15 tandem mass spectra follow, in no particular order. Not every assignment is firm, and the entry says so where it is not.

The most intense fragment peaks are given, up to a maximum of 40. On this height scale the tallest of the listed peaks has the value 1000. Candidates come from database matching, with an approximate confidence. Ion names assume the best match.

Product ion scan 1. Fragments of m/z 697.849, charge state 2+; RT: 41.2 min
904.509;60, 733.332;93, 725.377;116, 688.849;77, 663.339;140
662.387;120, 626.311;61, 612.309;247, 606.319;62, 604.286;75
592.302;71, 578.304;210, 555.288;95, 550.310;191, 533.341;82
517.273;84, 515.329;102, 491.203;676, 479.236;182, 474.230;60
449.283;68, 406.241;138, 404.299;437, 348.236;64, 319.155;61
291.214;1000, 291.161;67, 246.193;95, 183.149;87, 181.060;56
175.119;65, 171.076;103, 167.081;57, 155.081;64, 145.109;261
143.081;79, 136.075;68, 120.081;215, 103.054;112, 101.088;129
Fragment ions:
- 291.214: y1 +K(+144.10)
- 404.299: y2 +L
- 533.341: y3 +E
- 662.387: y4 +E
- 904.509: y6 +LE
- 319.155: b1 +(+144.10)-C(+71.04)
- 491.203: b3 +GD
- 604.286: b4 +L
- 733.332: b5 +E
- 515.329: y3-H2O
- 291.161: a1
- 688.849: prec-H2O 2+
- 145.109: whole tag
Peptide candidates:
- (+144.10)-C(+71.04)GDLEEELK(+144.10)	strong
PTMs: an iTRAQ 4-plex tag on the N-terminus, propionamide on C1 and an iTRAQ 4-plex tag on K9 | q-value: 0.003

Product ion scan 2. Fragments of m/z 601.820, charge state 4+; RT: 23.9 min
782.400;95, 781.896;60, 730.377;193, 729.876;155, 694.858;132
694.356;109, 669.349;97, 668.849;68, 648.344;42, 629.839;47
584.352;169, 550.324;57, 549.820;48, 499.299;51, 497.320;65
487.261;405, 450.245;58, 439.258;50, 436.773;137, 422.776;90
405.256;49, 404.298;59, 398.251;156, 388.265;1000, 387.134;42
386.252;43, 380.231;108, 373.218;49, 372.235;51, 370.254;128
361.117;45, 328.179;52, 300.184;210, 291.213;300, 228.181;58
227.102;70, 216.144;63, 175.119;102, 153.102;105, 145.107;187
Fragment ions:
- 291.213: y1 +K(+144.10)
- 388.265: y2 +P
- 730.377: y16 3+
- 216.144: b1 +(+144.10)-A
- 372.235: b3 +VG
- 487.261: b4 +D
- 380.231: b5 2+ +K(+144.10)
- 436.773: b6 2+ +L
- 549.820: b8 2+ +PE
- 629.839: b9 2+ +C(+57.02)
- 694.356: b10 2+ +E
- 729.876: b11 2+ +A
- 370.254: y2-H2O
- 227.102: int. PE
- 361.117: int. C(+57.02)EA
- 387.134: int. PEC(+57.02)
- 145.107: whole tag
- 550.324: b8 2+ isotope
- 694.858: b10 2+ isotope
Peptide candidates:
- (+144.10)-AVGDK(+144.10)LPEC(+57.02)EAVC(+57.02)GK(+114.03)PK(+144.10)	strong
PTMs: an iTRAQ 4-plex tag on the N-terminus, an iTRAQ 4-plex tag on K5, carbamidomethylation on C9, carbamidomethylation on C13, glutarylation on K15 and an iTRAQ 4-plex tag on K17 | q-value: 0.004

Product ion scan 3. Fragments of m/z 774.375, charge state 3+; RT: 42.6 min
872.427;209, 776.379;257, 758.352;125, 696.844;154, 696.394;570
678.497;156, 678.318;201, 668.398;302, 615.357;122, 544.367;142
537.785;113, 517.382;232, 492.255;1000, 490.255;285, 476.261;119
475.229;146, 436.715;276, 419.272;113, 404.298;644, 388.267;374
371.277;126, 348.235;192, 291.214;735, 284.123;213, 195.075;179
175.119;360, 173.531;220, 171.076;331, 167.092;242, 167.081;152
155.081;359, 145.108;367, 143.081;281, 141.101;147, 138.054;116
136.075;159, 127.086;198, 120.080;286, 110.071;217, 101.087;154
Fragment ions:
- 175.119: y1 +R
- 492.255: y4 +P(+15.99)GF
- 678.318: y6 +GE
- 872.427: y8 +PP
- 436.715: y8 2+
- 696.394: b6
- 490.255: b9 2+ +PGE
- 696.844: b13 2+
- 475.229: y4-NH3
- 758.352: y7-NH3
- 668.398: a6
- 284.123: int. PGE
- 120.080: imm(F)
- 145.108: whole tag
Peptide candidates:
- (+144.10)-RGPP(+15.99)GAPGEMGPQGPPGEP(+15.99)GFR	very weak

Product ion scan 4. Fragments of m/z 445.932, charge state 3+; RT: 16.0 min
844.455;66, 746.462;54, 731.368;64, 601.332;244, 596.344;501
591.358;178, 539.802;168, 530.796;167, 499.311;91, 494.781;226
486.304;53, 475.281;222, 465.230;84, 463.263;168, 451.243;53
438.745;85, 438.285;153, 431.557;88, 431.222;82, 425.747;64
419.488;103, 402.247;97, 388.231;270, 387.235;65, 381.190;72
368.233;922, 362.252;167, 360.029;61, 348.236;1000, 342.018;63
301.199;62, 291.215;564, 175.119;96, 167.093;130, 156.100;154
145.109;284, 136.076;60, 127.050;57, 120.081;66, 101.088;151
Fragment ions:
- 291.215: y1 +K(+144.10)
- 348.236: y2 +G
- 463.263: y3 +N(+0.98)
- 368.233: y4 2+ +K(+144.10)
- 425.747: y5 2+ +D
- 475.281: y6 2+ +V
- 539.802: y7 2+ +E
- 387.235: b2 +(+144.10)-IE
- 486.304: b3 +V
- 601.332: b4 +D
- 494.781: b6 2+ +K(+144.10)N(+0.98)
- 530.796: y7-H2O 2+
- 388.231: int. DK(+144.10)
- 145.109: whole tag
Peptide candidates:
- (+144.10)-IEVDK(+144.10)N(+0.98)GK(+144.10)	very strong
PTMs: an iTRAQ 4-plex tag on the N-terminus, an iTRAQ 4-plex tag on K5, deamidation on N6 and an iTRAQ 4-plex tag on K8 | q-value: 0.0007

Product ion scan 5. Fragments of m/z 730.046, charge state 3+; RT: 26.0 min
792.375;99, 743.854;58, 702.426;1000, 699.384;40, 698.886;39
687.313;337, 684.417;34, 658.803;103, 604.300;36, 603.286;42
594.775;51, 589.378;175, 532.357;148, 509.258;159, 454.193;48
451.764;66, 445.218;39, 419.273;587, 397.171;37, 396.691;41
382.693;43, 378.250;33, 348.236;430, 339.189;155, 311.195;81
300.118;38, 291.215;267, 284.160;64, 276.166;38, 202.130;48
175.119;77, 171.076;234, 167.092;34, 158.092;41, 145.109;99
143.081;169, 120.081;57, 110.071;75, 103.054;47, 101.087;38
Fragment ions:
- 291.215: y1 +K(+144.10)
- 348.236: y2 +G
- 419.273: y3 +A
- 532.357: y4 +L
- 589.378: y5 +G
- 702.426: y6 +P(+15.99)
- 698.886: y13 2+
- 202.130: b1 +(+144.10)-G
- 339.189: b2 +H
- 509.258: b4 +P(+15.99)G
- 792.375: b7 +P(+15.99)P(+15.99)G
- 396.691: b7 2+
- 445.218: b8 2+ +P
- 594.775: b11 2+ +P(+15.99)GE
- 658.803: b12 2+ +Q
- 687.313: b13 2+ +G
- 743.854: b14 2+ +L
- 604.300: b5-H2O
- 311.195: a2
- 143.081: int. P(+15.99)G-CO
- 171.076: int. P(+15.99)G
- 284.160: int. GLP(+15.99)
- 300.118: int. P(+15.99)GE
- 397.171: int. P(+15.99)GP(+15.99)P(+15.99)
- 454.193: int. P(+15.99)GP(+15.99)P(+15.99)G
- 110.071: imm(H)
- 145.109: whole tag
- 699.384: y13 2+ isotope
Peptide candidates:
- (+144.10)-GHP(+15.99)GP(+15.99)P(+15.99)GPP(+15.99)GEQGLP(+15.99)GLAGK(+144.10)	moderate

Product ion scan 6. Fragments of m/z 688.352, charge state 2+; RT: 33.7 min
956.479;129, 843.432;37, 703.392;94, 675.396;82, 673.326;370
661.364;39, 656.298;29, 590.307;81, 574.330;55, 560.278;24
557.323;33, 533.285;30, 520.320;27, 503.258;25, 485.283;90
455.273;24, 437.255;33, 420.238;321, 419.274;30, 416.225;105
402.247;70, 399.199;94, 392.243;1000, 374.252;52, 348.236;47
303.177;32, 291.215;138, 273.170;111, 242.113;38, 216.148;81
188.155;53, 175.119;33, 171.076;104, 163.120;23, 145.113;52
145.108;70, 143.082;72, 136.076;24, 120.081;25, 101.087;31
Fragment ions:
- 175.119: y1 +R
- 303.177: y3 +GA
- 416.225: y4 +P(+15.99)
- 503.258: y5 +S
- 560.278: y6 +G
- 673.326: y7 +P(+15.99)
- 843.432: y9 +GL
- 956.479: y10 +P(+15.99)
- 216.148: b1 +(+144.10)-A
- 273.170: b2 +G
- 420.238: b3 +F
- 533.285: b4 +P(+15.99)
- 590.307: b5 +G
- 703.392: b6 +L
- 399.199: y4-NH3
- 656.298: y7-NH3
- 188.155: a1
- 392.243: a3
- 675.396: a6
- 143.082: int. P(+15.99)G-CO
- 171.076: int. P(+15.99)G
- 242.113: int. P(+15.99)GA
- 120.081: imm(F)
- 145.108: whole tag
Peptide candidates:
- (+144.10)-AGFP(+15.99)GLP(+15.99)GSP(+15.99)GAR	strong
PTMs: an iTRAQ 4-plex tag on the N-terminus, oxidation on P4, oxidation on P7 and oxidation on P10 | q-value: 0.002

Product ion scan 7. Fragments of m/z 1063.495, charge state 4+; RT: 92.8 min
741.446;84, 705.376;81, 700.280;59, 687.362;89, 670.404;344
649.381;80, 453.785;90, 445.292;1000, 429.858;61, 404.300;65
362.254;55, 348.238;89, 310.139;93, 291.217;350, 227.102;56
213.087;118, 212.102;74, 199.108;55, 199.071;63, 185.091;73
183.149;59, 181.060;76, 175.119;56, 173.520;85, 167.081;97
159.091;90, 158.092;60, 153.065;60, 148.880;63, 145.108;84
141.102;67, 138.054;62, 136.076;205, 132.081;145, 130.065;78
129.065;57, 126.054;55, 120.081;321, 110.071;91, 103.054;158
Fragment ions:
- 291.217: y1 +K(+144.10)
- 348.238: y2 +G
- 445.292: y3 +P
- 670.404: y5 +PQ
- 741.446: y6 +A
- 705.376: b5
- 687.362: b5-H2O
- 185.091: int. PD-CO
- 199.108: int. TP
- 213.087: int. PD
- 120.081: imm(F)
- 136.076: imm(Y)
Peptide candidates:
- (+144.10)-VTC(+57.02)TVC(+57.02)TPDGSEVDVDVVENEDGTFDIFYTAPQPGK(+144.10) isolated at M+1	weak
- (+144.10)-VTC(+57.02)TVC(+57.02)TPDGSEVDVDVVEN(+0.98)EDGTFDIFYTAPQPGK(+144.10)	very weak

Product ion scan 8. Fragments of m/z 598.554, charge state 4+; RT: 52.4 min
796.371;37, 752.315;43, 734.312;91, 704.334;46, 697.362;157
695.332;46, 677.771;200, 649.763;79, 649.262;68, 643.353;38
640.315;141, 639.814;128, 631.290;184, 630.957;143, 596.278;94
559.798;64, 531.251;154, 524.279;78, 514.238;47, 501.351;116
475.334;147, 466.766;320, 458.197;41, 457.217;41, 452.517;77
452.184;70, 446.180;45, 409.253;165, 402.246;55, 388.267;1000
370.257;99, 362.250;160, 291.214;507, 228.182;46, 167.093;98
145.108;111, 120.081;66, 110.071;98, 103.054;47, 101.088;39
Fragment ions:
- 291.214: y1 +K(+144.10)
- 388.267: y2 +P
- 501.351: y3 +L
- 752.315: b4
- 796.371: b10 2+
- 531.251: b10 3+
- 630.957: b13 3+ +SPD
- 370.257: y2-H2O
- 643.353: y9-NH3 2+
- 640.315: int. HK(+144.10)DD
- 110.071: imm(H)
- 120.081: imm(F)
- 145.108: whole tag
- 631.290: b13 3+ isotope
Peptide candidates:
- (+144.10)-NE(+57.02)C(+57.02)FLSHK(+144.10)DDSPDLPK(+144.10)	very weak

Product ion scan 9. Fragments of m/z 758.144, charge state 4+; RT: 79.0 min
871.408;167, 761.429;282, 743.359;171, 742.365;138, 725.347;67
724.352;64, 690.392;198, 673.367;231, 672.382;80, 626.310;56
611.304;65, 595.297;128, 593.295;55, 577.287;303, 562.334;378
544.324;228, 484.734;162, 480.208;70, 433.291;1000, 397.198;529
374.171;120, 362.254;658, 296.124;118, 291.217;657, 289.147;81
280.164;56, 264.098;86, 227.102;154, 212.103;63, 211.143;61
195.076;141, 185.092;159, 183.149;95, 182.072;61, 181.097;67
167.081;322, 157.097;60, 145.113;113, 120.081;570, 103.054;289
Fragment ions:
- 291.217: y1 +K(+144.10)
- 362.254: y2 +A
- 433.291: y3 +A
- 562.334: y4 +E
- 690.392: y5 +Q
- 761.429: y6 +A
- 397.198: b2 +(+144.10)-HD
- 595.297: b4 +PT
- 742.365: b5 +F
- 871.408: b6 +E
- 484.734: b7 2+ +P
- 544.324: y4-H2O
- 672.382: y5-H2O
- 673.367: y5-NH3
- 577.287: b4-H2O
- 289.147: b4-H2O 2+
- 724.352: b5-H2O
- 157.097: int. PS-CO
- 167.081: int. PS-H2O
- 183.149: int. PL-CO
- 185.092: int. PS
- 211.143: int. PL
- 212.103: int. NP
- 227.102: int. EP
- 374.171: int. FEP
- 120.081: imm(F)
Peptide candidates:
- (+144.10)-HDPTFEPLFPSETTLNPSLAQEAAK(+144.10) isolated at M+1	strong
PTMs: an iTRAQ 4-plex tag on the N-terminus and an iTRAQ 4-plex tag on K25 | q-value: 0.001

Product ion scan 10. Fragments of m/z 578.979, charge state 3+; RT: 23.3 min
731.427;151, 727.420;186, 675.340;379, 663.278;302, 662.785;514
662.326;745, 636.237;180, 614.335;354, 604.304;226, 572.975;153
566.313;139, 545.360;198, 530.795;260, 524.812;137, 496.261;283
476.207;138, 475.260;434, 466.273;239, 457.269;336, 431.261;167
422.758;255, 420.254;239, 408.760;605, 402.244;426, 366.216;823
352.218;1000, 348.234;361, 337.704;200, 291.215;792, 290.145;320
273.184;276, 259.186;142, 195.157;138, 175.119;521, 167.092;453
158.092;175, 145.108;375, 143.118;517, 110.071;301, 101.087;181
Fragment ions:
- 175.119: y1 +R
- 475.260: y4 +QAT
- 604.304: y5 +E
- 675.340: y6 +A
- 545.360: b2 +(+144.10)-K(+144.10)Q
- 273.184: b2 2+
- 731.427: b3 +E(+57.02)
- 366.216: b3 2+
- 422.758: b4 2+ +L
- 466.273: b5 2+ +S
- 530.795: b6 2+ +E
- 566.313: b7 2+ +A
- 158.092: y1-NH3
- 457.269: b5-H2O 2+
- 572.975: prec-H2O 3+
- 145.108: whole tag
Peptide candidates:
- (+144.10)-K(+144.10)QE(+57.02)LSEAEQATR	strong
PTMs: an iTRAQ 4-plex tag on the N-terminus, an iTRAQ 4-plex tag on K1 and carbamidomethylation on E3 | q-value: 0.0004

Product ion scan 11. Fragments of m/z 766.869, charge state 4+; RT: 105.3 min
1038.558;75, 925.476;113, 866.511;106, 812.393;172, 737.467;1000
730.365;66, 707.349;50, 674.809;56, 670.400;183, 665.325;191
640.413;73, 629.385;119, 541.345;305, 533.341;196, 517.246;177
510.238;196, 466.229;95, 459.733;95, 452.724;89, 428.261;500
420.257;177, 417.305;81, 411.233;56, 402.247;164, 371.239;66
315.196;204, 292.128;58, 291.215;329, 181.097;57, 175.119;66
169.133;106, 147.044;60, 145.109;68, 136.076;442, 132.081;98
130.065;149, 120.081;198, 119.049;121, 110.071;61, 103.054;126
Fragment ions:
- 291.215: y1 +K(+144.10)
- 420.257: y2 +E
- 533.341: y3 +L
- 670.400: y4 +H
- 730.365: y11 2+
- 417.305: b1 +(+144.10)-K(+144.10)
- 629.385: b3 +PD
- 315.196: b3 2+
- 459.733: b5 2+ +C(+71.04)D
- 517.246: b6 2+ +D
- 674.809: b8 2+ +WE
- 402.247: y2-H2O
- 110.071: imm(H)
- 145.109: whole tag
Peptide candidates:
- (+144.10)-K(+144.10)PDC(+71.04)DDWESGLNAMEC(+57.02)ALHLEK(+144.10)	weak

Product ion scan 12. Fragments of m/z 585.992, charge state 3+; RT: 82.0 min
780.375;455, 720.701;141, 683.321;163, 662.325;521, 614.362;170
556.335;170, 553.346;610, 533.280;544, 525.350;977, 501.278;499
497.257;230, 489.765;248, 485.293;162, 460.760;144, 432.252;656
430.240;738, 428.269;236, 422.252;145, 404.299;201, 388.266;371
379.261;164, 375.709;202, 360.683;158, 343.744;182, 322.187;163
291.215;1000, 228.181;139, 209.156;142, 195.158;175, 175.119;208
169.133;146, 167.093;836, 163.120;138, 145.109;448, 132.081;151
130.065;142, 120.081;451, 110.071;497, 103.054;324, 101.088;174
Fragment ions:
- 175.119: y1 +R
- 497.257: y4 +HGQ
- 683.321: y6 +GE
- 780.375: y7 +P
- 553.346: b4
- 422.252: b3-H2O
- 525.350: a4
- 110.071: imm(H)
- 145.109: whole tag
Peptide candidates:
- (+144.10)-VD(-18.01)VIPVNLPGEHGQR	very weak

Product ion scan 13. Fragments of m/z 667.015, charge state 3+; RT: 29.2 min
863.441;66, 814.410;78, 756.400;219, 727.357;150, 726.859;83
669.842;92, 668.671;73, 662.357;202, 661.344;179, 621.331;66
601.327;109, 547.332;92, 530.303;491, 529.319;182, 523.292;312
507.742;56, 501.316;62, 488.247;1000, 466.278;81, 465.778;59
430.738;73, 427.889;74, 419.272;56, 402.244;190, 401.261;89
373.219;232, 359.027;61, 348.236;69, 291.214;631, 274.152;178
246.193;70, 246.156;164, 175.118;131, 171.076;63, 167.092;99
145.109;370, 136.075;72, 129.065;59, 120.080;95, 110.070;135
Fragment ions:
- 291.214: y1 +K(+144.10)
- 419.272: y2 +Q
- 547.332: y3 +Q
- 662.357: y4 +D
- 756.400: y9 2+
- 863.441: y11 2+ +VD
- 274.152: b1 +(+144.10)-E
- 373.219: b2 +V
- 488.247: b3 +D
- 601.327: b4 +L
- 523.292: b6 2+ +K(+144.10)D(+57.02)
- 726.859: b9 2+ +YED
- 401.261: y2-H2O
- 402.244: y2-NH3
- 529.319: y3-H2O
- 530.303: y3-NH3
- 246.156: a1
- 661.344: prec-NH3 3+
- 501.316: int. DLK(+144.10)
- 136.075: imm(Y)
- 145.109: whole tag
Peptide candidates:
- (+144.10)-EVDLK(+144.10)D(+57.02)YEDQQK(+144.10)	weak
- (+144.10)-EVDLK(+144.10)DYE(+57.02)DQQK(+144.10)	very weak

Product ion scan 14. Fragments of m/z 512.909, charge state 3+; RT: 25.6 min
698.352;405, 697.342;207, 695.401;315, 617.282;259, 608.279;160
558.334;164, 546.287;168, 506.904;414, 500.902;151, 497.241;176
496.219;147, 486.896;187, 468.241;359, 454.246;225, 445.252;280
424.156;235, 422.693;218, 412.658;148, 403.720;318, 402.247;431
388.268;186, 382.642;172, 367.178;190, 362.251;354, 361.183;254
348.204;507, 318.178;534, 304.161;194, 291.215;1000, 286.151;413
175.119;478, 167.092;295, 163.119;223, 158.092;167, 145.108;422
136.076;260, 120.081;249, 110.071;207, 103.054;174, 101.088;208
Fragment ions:
- 175.119: y1 +R
- 304.161: y2 +E
- 546.287: y4 +LE
- 695.401: b3 +(+144.10)-K(+144.10)YD
- 348.204: b3 2+
- 496.219: b5 2+ +EE(+37.95)
- 617.282: b7 2+ +LE
- 158.092: y1-NH3
- 286.151: y2-H2O
- 412.658: y6-H2O 2+
- 403.720: b4-H2O 2+
- 608.279: b7-H2O 2+
- 506.904: prec-H2O 3+
- 136.076: imm(Y)
- 145.108: whole tag
Peptide candidates:
- (+144.10)-K(+144.10)YDEELEER with a calcium ion in place of two protons (+37.947 Da) (unlocalised)	strong

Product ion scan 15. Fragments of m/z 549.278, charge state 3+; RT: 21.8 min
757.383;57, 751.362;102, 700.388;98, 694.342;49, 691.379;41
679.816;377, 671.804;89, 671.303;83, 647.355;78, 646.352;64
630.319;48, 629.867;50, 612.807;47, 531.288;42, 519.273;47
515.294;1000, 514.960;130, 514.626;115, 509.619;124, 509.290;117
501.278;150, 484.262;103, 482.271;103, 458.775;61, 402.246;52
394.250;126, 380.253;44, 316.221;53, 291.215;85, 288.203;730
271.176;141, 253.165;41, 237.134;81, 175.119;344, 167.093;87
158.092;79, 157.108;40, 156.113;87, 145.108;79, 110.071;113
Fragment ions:
- 175.119: y1 +R
- 288.203: y2 +L
- 694.342: y9 2+
- 679.816: b8 2+
- 157.108: y1-H2O
- 158.092: y1-NH3
- 271.176: y2-NH3
- 671.303: b8-NH3 2+
- 519.273: int. MK(+144.10)D
- 110.071: imm(H)
- 145.108: whole tag
- 671.804: b8-NH3 2+ isotope
Peptide candidates:
- (+144.10)-NH(+57.02)EEEMK(+144.10)DLR	very weak
- (+144.10)-NHEE(+57.02)EMK(+144.10)DLR	very weak
- (+144.10)-NHEEE(+57.02)MK(+144.10)DLR	very weak
- (+144.10)-NHE(+57.02)EEMK(+144.10)DLR	very weak

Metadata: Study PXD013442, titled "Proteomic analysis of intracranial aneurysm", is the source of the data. The sample is from Homo sapiens. Experimental condition: material: brain vessel tissue; groups in itraq mix: control and three intracranial aneurysm subgroups (pooled). Proteins were subjected to digestion with trypsin. Acquired on LTQ Orbitrap with HCD.